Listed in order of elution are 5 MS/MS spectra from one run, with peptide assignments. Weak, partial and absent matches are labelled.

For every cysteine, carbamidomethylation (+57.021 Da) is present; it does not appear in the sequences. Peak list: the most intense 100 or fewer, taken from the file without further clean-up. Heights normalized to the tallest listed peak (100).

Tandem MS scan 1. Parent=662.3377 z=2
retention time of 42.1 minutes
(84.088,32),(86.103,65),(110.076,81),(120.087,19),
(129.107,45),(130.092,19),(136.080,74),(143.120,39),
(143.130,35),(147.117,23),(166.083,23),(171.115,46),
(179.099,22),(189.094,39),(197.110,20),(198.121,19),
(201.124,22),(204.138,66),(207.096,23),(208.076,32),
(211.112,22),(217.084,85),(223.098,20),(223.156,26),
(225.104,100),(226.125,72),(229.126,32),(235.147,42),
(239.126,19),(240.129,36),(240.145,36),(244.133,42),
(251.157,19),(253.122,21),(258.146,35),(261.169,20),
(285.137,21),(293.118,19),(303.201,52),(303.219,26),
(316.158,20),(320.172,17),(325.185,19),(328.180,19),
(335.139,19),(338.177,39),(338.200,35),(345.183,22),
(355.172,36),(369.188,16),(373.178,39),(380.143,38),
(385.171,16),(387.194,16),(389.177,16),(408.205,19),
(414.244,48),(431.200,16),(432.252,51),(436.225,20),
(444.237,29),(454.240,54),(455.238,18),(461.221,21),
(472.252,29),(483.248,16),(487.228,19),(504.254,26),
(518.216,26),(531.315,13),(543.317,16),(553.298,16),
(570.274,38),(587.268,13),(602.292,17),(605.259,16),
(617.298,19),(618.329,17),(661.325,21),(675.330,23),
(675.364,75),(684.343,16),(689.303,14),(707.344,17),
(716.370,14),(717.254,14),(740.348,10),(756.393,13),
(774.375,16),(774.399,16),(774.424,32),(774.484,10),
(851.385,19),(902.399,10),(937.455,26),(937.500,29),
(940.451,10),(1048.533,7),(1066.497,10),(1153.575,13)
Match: GISEYVGSVEVGK
Probability correct: 0.99
Competing matches: n/a
Mods: none
Elemental formula: C58H94N14O21
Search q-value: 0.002
Termini: one end was not made by the enzyme
Ions assigned: 143.12 [a2]; 147.12 [y1]; 171.12 [b2]; 204.14 [y2]; 240.13 [b3-H2O]; 244.13 [VGS internal]; 258.15 [b3]; 303.20 [y3]; 338.18 [y7(2+)]; 369.19 [b4-H2O]; 373.18 [GSVE internal]; 380.14 [SEY internal]; 387.19 [b4]; 414.24 [y4-H2O]; 432.25 [y4]; 531.32 [y5]; 618.33 [y6]; 675.36 [y7]; 774.42 [y8]; 937.50 [y9]; 1048.53 [y10-H2O]; 1153.58 [y11]

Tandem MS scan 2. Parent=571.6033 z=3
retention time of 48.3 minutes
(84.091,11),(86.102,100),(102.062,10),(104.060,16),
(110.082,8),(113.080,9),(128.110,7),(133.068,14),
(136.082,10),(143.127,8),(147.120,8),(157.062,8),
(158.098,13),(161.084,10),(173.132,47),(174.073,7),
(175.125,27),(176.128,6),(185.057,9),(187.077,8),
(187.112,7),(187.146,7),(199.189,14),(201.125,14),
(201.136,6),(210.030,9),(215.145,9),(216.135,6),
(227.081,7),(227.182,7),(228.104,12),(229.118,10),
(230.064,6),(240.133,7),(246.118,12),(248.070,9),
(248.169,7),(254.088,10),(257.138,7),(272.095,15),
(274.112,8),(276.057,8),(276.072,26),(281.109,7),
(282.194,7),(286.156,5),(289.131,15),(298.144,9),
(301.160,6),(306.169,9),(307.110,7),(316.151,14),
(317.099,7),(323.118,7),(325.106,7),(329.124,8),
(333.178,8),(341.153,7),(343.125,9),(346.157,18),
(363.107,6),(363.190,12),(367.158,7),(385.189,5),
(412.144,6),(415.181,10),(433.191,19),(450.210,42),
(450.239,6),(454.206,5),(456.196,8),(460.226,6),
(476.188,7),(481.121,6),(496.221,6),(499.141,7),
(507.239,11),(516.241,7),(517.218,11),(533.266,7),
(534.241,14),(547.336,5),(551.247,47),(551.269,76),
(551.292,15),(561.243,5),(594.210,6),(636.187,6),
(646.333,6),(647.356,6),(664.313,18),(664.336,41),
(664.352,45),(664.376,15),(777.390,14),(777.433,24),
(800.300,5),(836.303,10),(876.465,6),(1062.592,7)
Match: SIDCSSGEVIITSGMR with an M+1 precursor
Probability correct: 0.99
Competing matches: n/a
Mods: only the fixed ones
Elemental formula: C68H118N20O27S2
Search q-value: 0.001
Ions assigned: 158.10 [y1-NH3]; 173.13 [a2]; 175.13 [y1]; 176.13 [y1 isotope]; 201.13 [b2]; 289.13 [y2-NH3]; 298.14 [b3-H2O]; 306.17 [y2]; 316.15 [b3]; 346.16 [y3-NH3]; 363.11 [DCS internal]; 363.19 [y3]; 433.19 [y4-NH3]; 450.21 [y4]; 476.19 [b4]; 533.27 [y5-H2O]; 534.24 [y5-NH3]; 551.27 [y5]; 646.33 [y6-H2O]; 664.35 [y6]; 777.43 [y7]; 836.30 [b8]; 876.47 [y8]; 1062.59 [y10]

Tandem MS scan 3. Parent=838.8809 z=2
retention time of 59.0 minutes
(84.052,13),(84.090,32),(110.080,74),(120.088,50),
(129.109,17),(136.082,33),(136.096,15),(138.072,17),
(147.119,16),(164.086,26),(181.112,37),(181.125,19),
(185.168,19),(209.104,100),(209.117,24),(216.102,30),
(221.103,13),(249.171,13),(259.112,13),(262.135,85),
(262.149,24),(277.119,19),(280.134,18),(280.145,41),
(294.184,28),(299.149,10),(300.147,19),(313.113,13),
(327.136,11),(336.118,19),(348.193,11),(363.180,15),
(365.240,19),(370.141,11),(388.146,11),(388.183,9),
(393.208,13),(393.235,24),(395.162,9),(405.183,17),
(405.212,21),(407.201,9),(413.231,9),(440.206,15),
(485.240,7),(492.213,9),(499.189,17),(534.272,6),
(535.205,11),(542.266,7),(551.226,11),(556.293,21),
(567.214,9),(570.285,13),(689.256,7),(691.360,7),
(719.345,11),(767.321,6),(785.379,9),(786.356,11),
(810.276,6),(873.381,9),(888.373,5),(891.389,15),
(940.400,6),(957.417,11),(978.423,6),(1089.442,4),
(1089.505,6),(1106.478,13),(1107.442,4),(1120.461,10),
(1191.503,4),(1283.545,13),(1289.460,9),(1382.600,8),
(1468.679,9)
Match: HAALYYGDSQFEFK with an M+1 precursor
Probability correct: 0.99
Competing matches: n/a
Mods: none
Elemental formula: C79H106N18O23
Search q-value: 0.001
Ions assigned: 181.11 [a2]; 209.10 [b2]; 262.14 [b3-H2O]; 280.15 [b3]; 294.18 [y2]; 336.12 [YGD internal]; 348.19 [ALY internal]; 388.15 [GDSQ internal]; 393.24 [b4]; 405.21 [y3-H2O]; 556.29 [b5]; 570.29 [y4]; 691.36 [a6]; 719.35 [b6]; 785.38 [y6]; 873.38 [b8-H2O]; 891.39 [b8]; 940.40 [y8-NH3]; 957.42 [y8]; 978.42 [b9]; 1089.44 [b10-NH3]; 1106.48 [b10]; 1120.46 [y9]; 1283.55 [y10]; 1382.60 [b12]

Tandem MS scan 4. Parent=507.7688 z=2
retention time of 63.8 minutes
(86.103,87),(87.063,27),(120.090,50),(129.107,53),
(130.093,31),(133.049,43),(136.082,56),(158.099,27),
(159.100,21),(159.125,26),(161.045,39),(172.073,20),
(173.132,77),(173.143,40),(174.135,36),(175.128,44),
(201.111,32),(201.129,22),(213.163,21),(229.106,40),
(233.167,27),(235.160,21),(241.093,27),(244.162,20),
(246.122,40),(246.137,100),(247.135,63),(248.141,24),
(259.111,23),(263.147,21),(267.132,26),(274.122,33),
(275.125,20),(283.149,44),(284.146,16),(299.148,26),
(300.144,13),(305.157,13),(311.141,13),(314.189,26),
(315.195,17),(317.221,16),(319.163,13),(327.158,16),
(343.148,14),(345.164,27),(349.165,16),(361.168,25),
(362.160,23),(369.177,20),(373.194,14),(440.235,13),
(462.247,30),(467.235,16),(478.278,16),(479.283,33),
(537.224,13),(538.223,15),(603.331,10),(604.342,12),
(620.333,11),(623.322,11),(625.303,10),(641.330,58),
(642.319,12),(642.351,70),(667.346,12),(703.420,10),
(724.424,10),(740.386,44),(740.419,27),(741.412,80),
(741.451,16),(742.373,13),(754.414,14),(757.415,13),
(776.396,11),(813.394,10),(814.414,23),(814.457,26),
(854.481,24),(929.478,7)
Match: CLVYFGVR with an M+1 precursor
Probability correct: 0.75
Competing matches: something unlisted (0.25)
Ions assigned: 158.10 [y1-NH3]; 246.12 [a2]; 274.12 [b2]; 314.19 [y3-NH3]; 373.19 [b3]; 478.28 [y4]; 641.33 [y5]; 740.42 [y6]; 741.41 [y6 isotope]

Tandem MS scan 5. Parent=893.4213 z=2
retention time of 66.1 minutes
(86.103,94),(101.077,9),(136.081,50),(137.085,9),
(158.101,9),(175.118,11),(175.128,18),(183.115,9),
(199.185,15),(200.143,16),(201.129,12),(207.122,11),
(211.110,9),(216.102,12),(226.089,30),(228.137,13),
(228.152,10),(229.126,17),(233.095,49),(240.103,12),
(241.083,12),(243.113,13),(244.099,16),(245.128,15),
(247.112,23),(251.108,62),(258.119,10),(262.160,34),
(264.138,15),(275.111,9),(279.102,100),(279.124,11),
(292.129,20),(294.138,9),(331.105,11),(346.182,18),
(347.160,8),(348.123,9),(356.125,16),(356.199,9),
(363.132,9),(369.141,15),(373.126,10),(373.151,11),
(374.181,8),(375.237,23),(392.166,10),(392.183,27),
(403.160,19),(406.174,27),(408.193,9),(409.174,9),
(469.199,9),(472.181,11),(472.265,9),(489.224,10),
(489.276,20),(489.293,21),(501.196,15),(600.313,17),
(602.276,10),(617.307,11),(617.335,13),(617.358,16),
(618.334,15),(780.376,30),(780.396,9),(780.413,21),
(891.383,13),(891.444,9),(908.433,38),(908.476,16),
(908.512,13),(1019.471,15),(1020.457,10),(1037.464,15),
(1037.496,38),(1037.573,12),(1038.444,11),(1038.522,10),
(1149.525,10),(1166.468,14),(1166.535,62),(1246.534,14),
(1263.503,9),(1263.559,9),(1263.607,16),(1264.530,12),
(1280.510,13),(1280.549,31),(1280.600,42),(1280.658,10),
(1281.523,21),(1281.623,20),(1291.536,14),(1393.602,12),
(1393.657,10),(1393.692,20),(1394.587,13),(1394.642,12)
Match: YDILNEEQYQNISR with an M+1 precursor
Probability correct: 0.95
Competing matches: n/a
Mods: none
Elemental formula: C77H117N21O28
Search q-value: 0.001
Ions assigned: 136.08 [a1]; 137.09 [a1 isotope]; 175.12 [y1]; 245.13 [y2-NH3]; 251.11 [a2]; 262.16 [y2]; 279.10 [b2]; 374.18 [b3-H2O]; 375.24 [y3]; 392.18 [b3]; 406.17 [YQN internal]; 472.27 [y4-NH3]; 489.28 [y4]; 501.20 [NEEQ internal]; 600.31 [y5-NH3]; 602.28 [b5-NH3]; 617.34 [y5]; 618.33 [y5 isotope]; 780.40 [y6]; 891.44 [y7-NH3]; 908.48 [y7]; 1019.47 [y8-H2O]; 1020.46 [y8-NH3]; 1037.50 [y8]; 1149.53 [y9-NH3]; 1166.54 [y9]; 1263.56 [y10-NH3]; 1280.60 [y10]; 1281.62 [y10 isotope]; 1393.60 [b11-NH3]; 1393.66 [y11]; 1394.59 [b11-NH3 isotope]; 1394.64 [y11 isotope]

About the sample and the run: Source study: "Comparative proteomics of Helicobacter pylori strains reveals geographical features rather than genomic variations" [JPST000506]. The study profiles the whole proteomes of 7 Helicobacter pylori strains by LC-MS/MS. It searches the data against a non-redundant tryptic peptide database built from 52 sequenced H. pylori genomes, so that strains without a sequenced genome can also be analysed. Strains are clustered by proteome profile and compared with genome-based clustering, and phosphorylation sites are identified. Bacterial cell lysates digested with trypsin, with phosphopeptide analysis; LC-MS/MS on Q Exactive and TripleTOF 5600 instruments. Experimental condition: organism: Helicobacter pylori. Protein digestion was performed with trypsin.